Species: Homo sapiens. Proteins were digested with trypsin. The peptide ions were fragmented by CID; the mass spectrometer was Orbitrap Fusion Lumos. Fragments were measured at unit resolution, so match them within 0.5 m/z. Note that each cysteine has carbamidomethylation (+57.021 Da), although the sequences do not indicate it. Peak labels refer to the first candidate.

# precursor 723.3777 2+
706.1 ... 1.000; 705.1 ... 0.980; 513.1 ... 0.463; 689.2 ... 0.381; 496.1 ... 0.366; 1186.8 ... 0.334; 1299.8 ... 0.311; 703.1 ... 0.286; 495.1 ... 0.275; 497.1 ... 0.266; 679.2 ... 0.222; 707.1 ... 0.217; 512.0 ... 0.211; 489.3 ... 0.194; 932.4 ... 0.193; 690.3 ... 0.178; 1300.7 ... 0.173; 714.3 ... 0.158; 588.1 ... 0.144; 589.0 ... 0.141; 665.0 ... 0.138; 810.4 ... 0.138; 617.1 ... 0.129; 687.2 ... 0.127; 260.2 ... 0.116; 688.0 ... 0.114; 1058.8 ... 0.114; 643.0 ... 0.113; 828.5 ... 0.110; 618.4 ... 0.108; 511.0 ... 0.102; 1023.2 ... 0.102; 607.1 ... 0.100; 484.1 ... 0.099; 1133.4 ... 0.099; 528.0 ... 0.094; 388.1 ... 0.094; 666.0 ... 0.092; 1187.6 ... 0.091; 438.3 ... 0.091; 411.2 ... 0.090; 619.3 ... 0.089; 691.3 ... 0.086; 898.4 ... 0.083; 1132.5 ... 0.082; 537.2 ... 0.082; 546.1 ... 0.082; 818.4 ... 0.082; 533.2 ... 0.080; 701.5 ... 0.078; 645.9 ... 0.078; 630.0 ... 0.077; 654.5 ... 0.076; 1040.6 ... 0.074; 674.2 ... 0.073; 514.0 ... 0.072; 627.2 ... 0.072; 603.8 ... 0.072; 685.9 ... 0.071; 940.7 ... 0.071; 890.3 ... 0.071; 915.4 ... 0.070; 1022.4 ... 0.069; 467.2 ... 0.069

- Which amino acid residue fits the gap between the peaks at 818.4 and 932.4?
  A difference of 114.0 is observed; it matches asparagine (N), residue mass 114.0.

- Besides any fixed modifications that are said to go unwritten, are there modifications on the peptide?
  None to report.

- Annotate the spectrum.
  260.2 → y2 +LQ
388.1 → y3 +K
489.3 → y4 +T
618.4 → y5 +E
689.2 → y6 +A
818.4 → y7 +E
932.4 → y8 +N
1132.5 → y10 +AE
828.5 → b8
1186.8 → b11 +ETK
1299.8 → b12 +L
915.4 → y8-NH3
496.1 → b5-H2O
810.4 → b8-H2O
1040.6 → b10-H2O
714.3 → precursor-H2O²⁺
690.3 → y6+i
1187.6 → b11+i
1300.7 → b12+i

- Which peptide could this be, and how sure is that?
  {"LTVAENEAETKLQ": "99%"}

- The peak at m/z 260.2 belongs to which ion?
  m/z 260.2 is labelled y2, which refers to the last 2 residues (LQ), charge 1+.

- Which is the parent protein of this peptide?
  Bifunctional glutamate/proline--tRNA ligase (EPRS1, P07814), residues 1390 to 1402.